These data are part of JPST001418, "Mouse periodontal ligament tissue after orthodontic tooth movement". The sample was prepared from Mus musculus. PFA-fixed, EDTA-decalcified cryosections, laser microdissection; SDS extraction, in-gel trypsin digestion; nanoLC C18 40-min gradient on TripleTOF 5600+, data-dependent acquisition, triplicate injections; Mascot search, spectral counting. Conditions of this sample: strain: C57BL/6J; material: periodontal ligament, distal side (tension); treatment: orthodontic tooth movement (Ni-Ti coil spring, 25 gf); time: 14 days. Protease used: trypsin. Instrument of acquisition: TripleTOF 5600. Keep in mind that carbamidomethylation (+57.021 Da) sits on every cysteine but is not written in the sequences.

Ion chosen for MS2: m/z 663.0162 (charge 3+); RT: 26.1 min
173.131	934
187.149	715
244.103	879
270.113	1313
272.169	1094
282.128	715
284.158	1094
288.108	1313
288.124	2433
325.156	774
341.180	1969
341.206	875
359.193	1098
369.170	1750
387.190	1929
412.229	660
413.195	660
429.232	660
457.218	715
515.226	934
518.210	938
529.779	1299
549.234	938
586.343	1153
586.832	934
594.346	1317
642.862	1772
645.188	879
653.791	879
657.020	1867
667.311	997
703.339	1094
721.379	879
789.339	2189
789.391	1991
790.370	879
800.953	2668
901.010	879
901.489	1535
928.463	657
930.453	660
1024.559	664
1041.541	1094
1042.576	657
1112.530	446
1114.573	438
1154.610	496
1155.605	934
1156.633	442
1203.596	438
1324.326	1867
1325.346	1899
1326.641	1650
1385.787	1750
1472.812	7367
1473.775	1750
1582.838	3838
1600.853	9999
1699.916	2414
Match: ADTVQSTILLRPPYCPR [0.99]
Modifications: only the fixed ones; Elemental formula: C87H143N25O26S; Source protein: Peptidyl-prolyl cis-trans isomerase FKBP10 (Fkbp10, Q61576); Organism: Mus musculus; Precursor neutral mass: 1986.027 Da
Explained peaks:
173.131	934 "?"
187.149	715 "?"
244.103	879 "?"
270.113	1313 "b3-H2O"
272.169	1094 "y2"
282.128	715 "?"
284.158	1094 "?"
288.108	1313 "?"
288.124	2433 "b3"
325.156	774 "?"
341.180	1969 "?"
341.206	875 "?"
359.193	1098 "a4"
369.170	1750 "b4-H2O"
387.190	1929 "b4"
412.229	660 "?"
413.195	660 "?"
429.232	660 "?"
457.218	715 "?"
515.226	934 "?"
518.210	938 "internal PPYC"
529.779	1299 "y8++"
549.234	938 "?"
586.343	1153 "?"
586.832	934 "?"
594.346	1317 "?"
642.862	1772 "y10++"
645.188	879 "?"
653.791	879 "?"
657.020	1867 "prec-H2O+++"
667.311	997 "?"
703.339	1094 "b7"
721.379	879 "?"
789.339	2189 "?"
789.391	1991 "?"
790.370	879 "?"
800.953	2668 "?"
901.010	879 "y15++"
901.489	1535 "?"
928.463	657 "y7-NH3"
930.453	660 "?"
1024.559	664 "b10-H2O"
1041.541	1094 "y8-NH3"
1042.576	657 "b10"
1112.530	446 "?"
1114.573	438 "?"
1154.610	496 "y9-NH3"
1155.605	934 "?"
1156.633	442 "?"
1203.596	438 "?"
1324.326	1867 "?"
1325.346	1899 "?"
1326.641	1650 "?"
1385.787	1750 "y11"
1472.812	7367 "y12"
1473.775	1750 "?"
1582.838	3838 "y13-H2O"
1600.853	9999 "y13"
1699.916	2414 "y14"